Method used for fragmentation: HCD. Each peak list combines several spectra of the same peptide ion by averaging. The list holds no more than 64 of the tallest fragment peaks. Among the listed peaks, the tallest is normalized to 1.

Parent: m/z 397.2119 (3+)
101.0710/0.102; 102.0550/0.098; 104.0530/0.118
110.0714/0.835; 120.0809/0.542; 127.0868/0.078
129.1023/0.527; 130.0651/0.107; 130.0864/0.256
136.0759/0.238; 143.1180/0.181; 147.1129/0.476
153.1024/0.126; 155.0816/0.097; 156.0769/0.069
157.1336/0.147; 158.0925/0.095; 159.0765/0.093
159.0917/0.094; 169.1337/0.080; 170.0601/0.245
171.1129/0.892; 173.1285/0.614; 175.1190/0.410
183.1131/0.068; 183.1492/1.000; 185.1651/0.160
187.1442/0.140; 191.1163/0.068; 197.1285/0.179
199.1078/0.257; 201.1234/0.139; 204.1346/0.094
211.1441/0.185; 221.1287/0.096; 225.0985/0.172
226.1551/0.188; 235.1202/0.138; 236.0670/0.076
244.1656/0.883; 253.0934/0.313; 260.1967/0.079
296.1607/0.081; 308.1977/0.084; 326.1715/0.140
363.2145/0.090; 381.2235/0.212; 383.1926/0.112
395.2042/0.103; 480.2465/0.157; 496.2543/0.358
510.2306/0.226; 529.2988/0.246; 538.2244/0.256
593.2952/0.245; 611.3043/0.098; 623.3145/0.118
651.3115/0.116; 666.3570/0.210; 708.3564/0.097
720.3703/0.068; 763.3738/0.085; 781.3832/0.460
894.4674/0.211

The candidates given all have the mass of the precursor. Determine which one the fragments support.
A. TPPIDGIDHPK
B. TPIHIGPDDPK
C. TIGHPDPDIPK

Answer: A

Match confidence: 99%
Fragment ions: 110.0714 -> immonium H, 129.1023 -> y_1-18, 130.0864 -> y_1-17, 147.1129 -> y_1, 171.1129 -> a_2, 191.1163 -> y_3^2+, 199.1078 -> b_2, 226.1551 -> y_2-18, 244.1656 -> y_2, 296.1607 -> b_3, 308.1977 -> PPI internal, 326.1715 -> PID internal, 363.2145 -> y_3-18, 381.2235 -> y_3, 383.1926 -> PIDG internal, 480.2465 -> PPIDG internal, 496.2543 -> y_4, 611.3043 -> PIDGID internal, 666.3570 -> y_6, 763.3738 -> y_7-18, 781.3832 -> y_7, 894.4674 -> y_8